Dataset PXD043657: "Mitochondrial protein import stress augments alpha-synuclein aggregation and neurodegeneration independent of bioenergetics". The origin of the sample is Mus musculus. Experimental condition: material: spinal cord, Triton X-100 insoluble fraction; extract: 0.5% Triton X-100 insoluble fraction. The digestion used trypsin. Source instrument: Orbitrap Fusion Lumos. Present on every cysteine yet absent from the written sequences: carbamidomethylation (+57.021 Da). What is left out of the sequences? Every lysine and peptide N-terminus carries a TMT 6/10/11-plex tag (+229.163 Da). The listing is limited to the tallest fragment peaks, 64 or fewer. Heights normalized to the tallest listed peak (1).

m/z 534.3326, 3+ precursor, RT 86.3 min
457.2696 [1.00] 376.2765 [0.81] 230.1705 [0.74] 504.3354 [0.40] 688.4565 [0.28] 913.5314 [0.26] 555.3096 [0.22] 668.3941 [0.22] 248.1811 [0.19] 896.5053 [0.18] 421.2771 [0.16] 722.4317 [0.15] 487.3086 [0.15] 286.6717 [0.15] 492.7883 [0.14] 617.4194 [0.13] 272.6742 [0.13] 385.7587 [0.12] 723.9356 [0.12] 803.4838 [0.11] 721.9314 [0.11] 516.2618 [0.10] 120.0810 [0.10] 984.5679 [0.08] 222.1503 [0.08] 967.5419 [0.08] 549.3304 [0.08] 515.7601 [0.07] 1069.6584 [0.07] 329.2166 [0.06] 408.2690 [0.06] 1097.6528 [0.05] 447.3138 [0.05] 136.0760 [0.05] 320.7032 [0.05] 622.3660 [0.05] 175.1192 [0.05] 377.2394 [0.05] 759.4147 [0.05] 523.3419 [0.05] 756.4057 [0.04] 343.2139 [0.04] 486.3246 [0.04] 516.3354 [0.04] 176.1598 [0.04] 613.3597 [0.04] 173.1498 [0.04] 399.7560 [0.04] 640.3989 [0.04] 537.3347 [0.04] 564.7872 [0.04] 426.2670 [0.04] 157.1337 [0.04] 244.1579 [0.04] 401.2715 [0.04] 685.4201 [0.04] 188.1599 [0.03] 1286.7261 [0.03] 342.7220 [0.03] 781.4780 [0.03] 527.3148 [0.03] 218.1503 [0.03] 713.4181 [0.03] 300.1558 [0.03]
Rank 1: GREILDALQK [confident]
Chemical formula: C65[13C]8H127N17[15N]2O20 | Calculated monoisotopic mass: 1599.9714 Da | Protein match: Nesprin-1 (Syne1, Q6ZWR6) | Protein's organism: Mus musculus | Order not shown by the fragments: G1-R2
Peak identities: 222.1503: b2²⁺; 230.1705: tag ion; 244.1579: y2-NH3²⁺; 286.6717: b3²⁺; 300.1558: int LDA; 343.2139: b4²⁺; 376.2765: y1; 399.7560: b5²⁺; 426.2670: b2-NH3; 457.2696: b6²⁺; 486.3246: y2-H2O; 487.3086: y2-NH3; 492.7883: b7²⁺; 504.3354: y2; 549.3304: b8²⁺; 555.3096: b3-NH3; 613.3597: b9²⁺; 617.4194: y3; 668.3941: b4-NH3; 685.4201: b4; 688.4565: y4; 781.4780: b5-NH3; 803.4838: y5; 896.5053: b6-NH3; 913.5314: b6; 967.5419: b7-NH3; 984.5679: b7; 1069.6584: a8; 1097.6528: b8